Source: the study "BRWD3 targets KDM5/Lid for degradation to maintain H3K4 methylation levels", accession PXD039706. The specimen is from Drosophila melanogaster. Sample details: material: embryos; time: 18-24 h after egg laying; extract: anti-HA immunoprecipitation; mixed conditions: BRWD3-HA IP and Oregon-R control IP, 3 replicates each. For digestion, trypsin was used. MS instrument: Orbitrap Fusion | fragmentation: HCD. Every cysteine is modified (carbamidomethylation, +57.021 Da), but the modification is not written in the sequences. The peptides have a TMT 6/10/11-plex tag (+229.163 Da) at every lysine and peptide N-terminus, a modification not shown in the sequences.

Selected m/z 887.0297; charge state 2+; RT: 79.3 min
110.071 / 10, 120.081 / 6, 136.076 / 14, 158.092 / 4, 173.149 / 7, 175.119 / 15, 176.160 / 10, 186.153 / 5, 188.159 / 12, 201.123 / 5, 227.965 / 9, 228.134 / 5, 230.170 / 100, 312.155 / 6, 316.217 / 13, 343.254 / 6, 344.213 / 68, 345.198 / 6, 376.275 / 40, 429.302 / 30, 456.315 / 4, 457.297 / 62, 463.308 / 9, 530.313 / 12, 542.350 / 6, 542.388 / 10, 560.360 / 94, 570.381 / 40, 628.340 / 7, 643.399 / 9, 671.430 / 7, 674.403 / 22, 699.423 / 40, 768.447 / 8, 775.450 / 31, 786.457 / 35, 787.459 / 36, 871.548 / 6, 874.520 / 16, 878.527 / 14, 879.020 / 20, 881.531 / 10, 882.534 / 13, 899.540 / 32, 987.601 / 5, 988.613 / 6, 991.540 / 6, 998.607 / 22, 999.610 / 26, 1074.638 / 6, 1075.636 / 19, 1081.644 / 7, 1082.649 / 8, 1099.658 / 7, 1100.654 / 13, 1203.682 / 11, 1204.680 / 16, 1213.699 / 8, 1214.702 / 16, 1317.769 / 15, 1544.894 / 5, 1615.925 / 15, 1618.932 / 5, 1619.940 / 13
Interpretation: NLIESLVTNPSK 99%
Mods: only the fixed ones
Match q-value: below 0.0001
Residues the ladder does not order: none
Explained peaks: SL internal = 201.123, whole tag = 230.170, a1 = 316.217, b1 = 344.213, y1 = 376.275, a2 = 429.302, b2 = 457.297, y2 = 463.308, y3-H2O = 542.350, a3 = 542.388, y3 = 560.360, b3 = 570.381, a4 = 671.430, y4 = 674.403, b4 = 699.423, b5-H2O = 768.447, y5 = 775.450, b5 = 786.457, b5 iso1 = 787.459, a6 = 871.548, y6 = 874.520, b6-H2O = 881.531, b6 = 899.540, y7 = 987.601, y7 iso1 = 988.613, b7 = 998.607, b7 iso1 = 999.610, y8 = 1074.638, b8-H2O = 1081.644, b8-H2O iso1 = 1082.649, b8 = 1099.658, y9 = 1203.682, b9 = 1213.699